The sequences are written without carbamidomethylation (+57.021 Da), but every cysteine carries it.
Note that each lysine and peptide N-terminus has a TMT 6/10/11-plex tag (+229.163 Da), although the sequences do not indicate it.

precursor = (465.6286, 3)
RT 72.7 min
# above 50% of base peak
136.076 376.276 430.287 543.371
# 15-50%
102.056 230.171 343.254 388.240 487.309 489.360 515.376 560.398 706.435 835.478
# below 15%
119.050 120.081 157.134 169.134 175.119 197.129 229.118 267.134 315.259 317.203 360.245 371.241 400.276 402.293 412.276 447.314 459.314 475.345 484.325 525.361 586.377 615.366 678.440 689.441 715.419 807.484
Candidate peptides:
  LSIYEALK (confidence 99%)
PTMs: only the fixed ones | Elemental formula: C60[13C]8H113N11[15N]2O17 | Monoisotopic mass: 1393.8586 Da | Precursor error: +3.8 ppm | Intensity explained: 76% | Backbone bonds with an ion: 7 of 7 | Source protein: Plectin (Plec, Q9QXS1) | Location: 3182-3189 | Residues whose order the peaks leave open: none
Fragment matches: 102.06 (imm(E)), 136.08 (imm(Y)), 230.17 (cleaved tag), 315.26 (a1), 343.25 (b1), 376.28 (y1), 402.29 (a2), 412.28 (b2-18), 430.29 (b2), 489.36 (y2), 515.38 (a3), 525.36 (b3-18), 543.37 (b3), 560.40 (y3), 678.44 (a4), 689.44 (y4), 706.44 (b4), 807.48 (a5), 835.48 (b5)

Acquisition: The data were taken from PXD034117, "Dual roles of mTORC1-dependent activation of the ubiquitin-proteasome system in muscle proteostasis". Sampled organism(s): Mus musculus. Recorded for this sample: material: skeletal muscle. Protein cleavage by trypsin. What were the spectra measured on? Q Exactive HF.